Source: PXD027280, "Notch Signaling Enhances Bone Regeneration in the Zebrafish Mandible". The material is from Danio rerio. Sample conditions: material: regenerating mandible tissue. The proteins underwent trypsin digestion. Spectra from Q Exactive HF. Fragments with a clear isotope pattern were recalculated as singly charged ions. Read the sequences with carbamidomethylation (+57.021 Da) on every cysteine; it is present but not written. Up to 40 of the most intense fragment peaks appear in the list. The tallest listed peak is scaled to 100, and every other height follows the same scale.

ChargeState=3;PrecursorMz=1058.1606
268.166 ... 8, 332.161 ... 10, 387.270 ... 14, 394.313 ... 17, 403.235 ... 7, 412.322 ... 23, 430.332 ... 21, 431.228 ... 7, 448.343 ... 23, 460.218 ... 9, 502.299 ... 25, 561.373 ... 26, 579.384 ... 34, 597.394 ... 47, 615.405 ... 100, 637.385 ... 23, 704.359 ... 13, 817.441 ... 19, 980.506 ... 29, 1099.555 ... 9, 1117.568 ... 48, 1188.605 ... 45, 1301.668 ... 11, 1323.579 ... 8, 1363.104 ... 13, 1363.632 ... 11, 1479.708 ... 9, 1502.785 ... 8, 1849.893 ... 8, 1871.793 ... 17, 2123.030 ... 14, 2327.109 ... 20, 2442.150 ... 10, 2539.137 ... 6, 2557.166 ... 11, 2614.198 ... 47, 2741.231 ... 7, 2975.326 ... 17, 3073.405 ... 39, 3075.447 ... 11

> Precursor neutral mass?
Result 3171.460 Da; calc: (m/z − 1.00728) × 3.

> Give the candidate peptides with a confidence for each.
VPAYQGDDGFCLFESNAIAHYLSN[Deamidated]DVLR
Certainty: 0.98

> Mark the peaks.
268.166 (b3+), 332.161 (PAY internal), 387.270 (y3+), 403.235 (a4+), 431.228 (b4+), 460.218 (PAYQ internal), 502.299 (y4+), 704.359 (y6+), 817.441 (y7+), 980.506 (y8+), 1099.555 (y9-H2O+), 1117.568 (y9+), 1188.605 (y10+), 1323.579 (b12+), 1363.104 (y24-NH3++), 1849.893 (y16+), 1871.793 (b17+), 2123.030 (y18+), 2327.109 (y20+), 2442.150 (y21+), 2539.137 (b23-NH3+), 2557.166 (y22+), 2614.198 (y23+), 3073.405 (y27+)

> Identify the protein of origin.
Elongation factor 1-gamma (eef1g, Q6PE25), residues 58 to 85.

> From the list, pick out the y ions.
y3, y4, y6, y7, y8, y9, y10, y16, y18, y20, y21, y22, y23 and y27.